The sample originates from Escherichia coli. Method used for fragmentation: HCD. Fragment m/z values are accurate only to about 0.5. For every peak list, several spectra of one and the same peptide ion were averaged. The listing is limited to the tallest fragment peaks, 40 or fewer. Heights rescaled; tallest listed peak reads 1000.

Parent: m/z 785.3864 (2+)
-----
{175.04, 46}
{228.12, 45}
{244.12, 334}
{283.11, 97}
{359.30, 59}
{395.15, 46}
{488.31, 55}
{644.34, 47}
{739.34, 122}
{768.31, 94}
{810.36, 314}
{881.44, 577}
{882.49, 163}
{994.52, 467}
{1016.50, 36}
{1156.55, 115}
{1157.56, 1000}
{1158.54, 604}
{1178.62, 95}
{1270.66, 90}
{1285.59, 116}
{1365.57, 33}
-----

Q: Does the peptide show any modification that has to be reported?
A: No, none.

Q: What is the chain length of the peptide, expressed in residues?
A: Residue count: 14.

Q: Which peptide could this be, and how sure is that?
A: ANNIYLAANYGETR
Match probability: 0.99

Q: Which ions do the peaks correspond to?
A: [(175.04, "y1"), (283.11, "b3-17"), (395.15, "b4-18"), (739.34, "y6"), (810.36, "y7"), (881.44, "y8"), (882.49, "y8 isotope"), (994.52, "y9"), (1157.56, "y10"), (1158.54, "y10 isotope"), (1270.66, "y11")]

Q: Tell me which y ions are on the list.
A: y1, y6, y7, y8, y9, y10 and y11.

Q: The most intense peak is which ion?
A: For m/z 1157.56, the assignment is y10: the last 10 residues (YLAANYGETR), charge 1+.

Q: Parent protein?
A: Outer membrane porin F (ompF, P02931), residues 244 to 257.